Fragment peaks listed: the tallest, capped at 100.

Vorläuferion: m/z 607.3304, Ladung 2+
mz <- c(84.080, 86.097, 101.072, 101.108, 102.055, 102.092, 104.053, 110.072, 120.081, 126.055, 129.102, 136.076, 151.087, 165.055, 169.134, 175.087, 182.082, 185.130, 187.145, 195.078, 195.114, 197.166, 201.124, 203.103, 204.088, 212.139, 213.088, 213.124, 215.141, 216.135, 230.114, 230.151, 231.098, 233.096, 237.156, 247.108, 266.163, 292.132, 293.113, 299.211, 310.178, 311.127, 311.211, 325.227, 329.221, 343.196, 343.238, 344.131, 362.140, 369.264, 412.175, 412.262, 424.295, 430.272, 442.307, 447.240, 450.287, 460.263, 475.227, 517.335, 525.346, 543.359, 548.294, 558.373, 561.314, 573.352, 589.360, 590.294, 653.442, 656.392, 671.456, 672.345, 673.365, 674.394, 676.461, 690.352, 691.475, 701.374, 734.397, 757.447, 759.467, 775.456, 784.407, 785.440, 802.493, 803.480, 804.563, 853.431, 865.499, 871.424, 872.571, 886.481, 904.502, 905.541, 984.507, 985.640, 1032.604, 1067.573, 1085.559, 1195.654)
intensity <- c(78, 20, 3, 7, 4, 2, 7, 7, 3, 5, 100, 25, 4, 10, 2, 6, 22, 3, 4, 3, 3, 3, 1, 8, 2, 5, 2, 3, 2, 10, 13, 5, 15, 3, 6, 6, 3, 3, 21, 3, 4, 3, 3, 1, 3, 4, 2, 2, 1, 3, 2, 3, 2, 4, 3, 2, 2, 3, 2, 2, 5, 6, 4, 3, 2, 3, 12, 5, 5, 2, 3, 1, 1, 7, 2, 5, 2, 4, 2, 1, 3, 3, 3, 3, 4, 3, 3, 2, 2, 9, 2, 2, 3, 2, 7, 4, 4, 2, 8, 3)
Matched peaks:
- y(1) +Y, 182.082
- y(2) +E, 311.127
- y(3) +T, 412.175
- y(6) +KLM, 784.407
- y(7) +S, 871.424
- y(8) +I, 984.507
- y(9) +T, 1085.559
- b(2) +KT, 230.151
- b(3) +I, 343.238
- b(4) +S, 430.272
- b(5) +K, 558.373
- b(6) +L, 671.456
- b(7) +M, 802.493
- b(9) +TE, 1032.604
- y(2)-H2O, 293.113
- y(7)-H2O, 853.431
- y(9)-H2O, 1067.573
- b(2)-H2O, 212.139
- b(2)-NH3, 213.124
- b(3)-H2O, 325.227
- b(4)-H2O, 412.262
- b(6)-H2O, 653.442
- a(1), 101.108
- internal-ISK-H2O, 311.211
- internal-ISK, 329.221
- internal-MTE-H2O, 344.131
- internal-MTE, 362.140
- internal-ISKL, 442.307
- internal-SKLM, 460.263
- internal-LMTE, 475.227
- imm. L/I, 86.097
- imm. E, 102.055
- imm. M, 104.053
- imm. Y, 136.076
Leading candidate: KTISKLMTEY
Match probability: 0.99
Other candidates: n/a
Chemical formula: C54H92N12O17S | Precursor error: +3.2 ppm | Explained intensity: 31% | Bond coverage: 9 of 9 | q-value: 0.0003 | Measured neutral mass: 1212.646 Da | Stretches of unproven order: none

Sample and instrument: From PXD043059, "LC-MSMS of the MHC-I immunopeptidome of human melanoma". The biological material was derived from Homo sapiens. Data were acquired on peptides that had not been treated with a protease. The experiment used orbitrap as its mass spectrometer.